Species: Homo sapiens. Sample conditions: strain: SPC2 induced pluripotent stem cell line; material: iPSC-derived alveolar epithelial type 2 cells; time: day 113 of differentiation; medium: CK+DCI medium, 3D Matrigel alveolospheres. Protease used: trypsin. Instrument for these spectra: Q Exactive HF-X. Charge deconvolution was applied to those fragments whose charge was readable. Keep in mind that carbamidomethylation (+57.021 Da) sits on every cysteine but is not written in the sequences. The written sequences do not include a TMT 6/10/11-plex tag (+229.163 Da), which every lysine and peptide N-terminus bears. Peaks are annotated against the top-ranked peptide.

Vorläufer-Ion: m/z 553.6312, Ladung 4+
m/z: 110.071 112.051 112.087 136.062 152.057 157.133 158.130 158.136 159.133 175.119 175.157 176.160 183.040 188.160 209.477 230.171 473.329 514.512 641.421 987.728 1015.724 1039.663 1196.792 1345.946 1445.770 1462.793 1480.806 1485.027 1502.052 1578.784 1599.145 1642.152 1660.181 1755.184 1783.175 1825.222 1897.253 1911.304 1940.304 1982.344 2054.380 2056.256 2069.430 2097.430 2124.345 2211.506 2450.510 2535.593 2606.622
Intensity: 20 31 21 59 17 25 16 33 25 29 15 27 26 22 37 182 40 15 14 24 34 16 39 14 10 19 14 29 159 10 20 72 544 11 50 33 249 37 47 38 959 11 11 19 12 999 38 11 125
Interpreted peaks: y2 at 473.329; parent at 2211.506; R-NH3 immonium at 112.087; cleaved tag at 230.171
Peptide matches:
1) SKPKKPRPK: low